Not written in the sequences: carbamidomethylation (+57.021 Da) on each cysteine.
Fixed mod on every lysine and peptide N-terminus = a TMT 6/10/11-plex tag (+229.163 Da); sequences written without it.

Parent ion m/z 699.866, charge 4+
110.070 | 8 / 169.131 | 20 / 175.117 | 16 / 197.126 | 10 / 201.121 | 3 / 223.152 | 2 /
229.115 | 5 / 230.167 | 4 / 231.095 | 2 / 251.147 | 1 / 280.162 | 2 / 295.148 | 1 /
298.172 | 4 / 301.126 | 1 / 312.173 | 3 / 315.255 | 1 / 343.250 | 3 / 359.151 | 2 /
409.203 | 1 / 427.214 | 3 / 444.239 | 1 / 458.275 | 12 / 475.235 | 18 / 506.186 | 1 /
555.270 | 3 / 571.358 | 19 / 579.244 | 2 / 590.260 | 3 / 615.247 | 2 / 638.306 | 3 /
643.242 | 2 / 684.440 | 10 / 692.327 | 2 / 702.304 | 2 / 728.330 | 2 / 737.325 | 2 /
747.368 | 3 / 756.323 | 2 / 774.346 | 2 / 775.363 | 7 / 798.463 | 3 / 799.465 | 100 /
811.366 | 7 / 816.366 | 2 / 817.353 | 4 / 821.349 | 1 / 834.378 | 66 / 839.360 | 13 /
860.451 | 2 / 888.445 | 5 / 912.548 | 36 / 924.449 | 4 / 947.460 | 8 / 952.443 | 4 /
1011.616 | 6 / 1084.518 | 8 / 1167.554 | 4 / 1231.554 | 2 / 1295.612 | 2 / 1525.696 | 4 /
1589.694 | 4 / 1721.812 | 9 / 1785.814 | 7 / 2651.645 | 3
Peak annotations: y1 +R 175.117, y2 +H 312.173, y3 +Y 475.235, y4 +D 590.260, y5 +F 737.325, y6 +P 834.378, y7 +I 947.460, y8 +H 1084.518, y9 +M[Oxidation] 1231.554, y12 +TEQ 1589.694, y14 +PV 1785.814, b1 +I 343.250, b2 +D 458.275, b3 +L 571.358, b4 +L 684.440, b5 +D 799.465, b6 +L 912.548, b7 +V 1011.616, y2-NH3 295.148, y6-H2O 816.366, y6-NH3 817.353, y9-CH4SO 1167.554, y10-CH4SO 1295.612, y12-CH4SO 1525.696, y14-CH4SO 1721.812, a1 315.255, internal-VP-CO 169.131, internal-VP 197.126, internal-VT 201.121, internal-HI-CO 223.152, internal-DL 229.115, internal-TE 231.095, internal-HI 251.147, internal-PVT-H2O 280.162, internal-PVT 298.172, internal-YH 301.126, internal-TEQ 359.151, internal-PVTE 427.214, internal-TEQM[Oxidation] 506.186, internal-PVTEQ 555.270, internal-PVTEQM[Oxidation] 702.304, imm. H 110.070, intact tag 230.167
Interpretation: IDLLDLVPVTEQM[Oxidation]HIPFDYHR (confidence 99%)
Theoretical neutral mass: 2795.4519 Da
Share of listed intensity explained: 86%
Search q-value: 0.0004
Observed mass: 2795.435 Da

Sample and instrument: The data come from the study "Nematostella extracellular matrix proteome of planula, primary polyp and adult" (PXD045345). Species: Nematostella vectensis. Experimental condition: material: decellularized mesoglea (extracellular matrix). Proteins were proteolysed with trypsin. The instrument in this experiment was Q Exactive.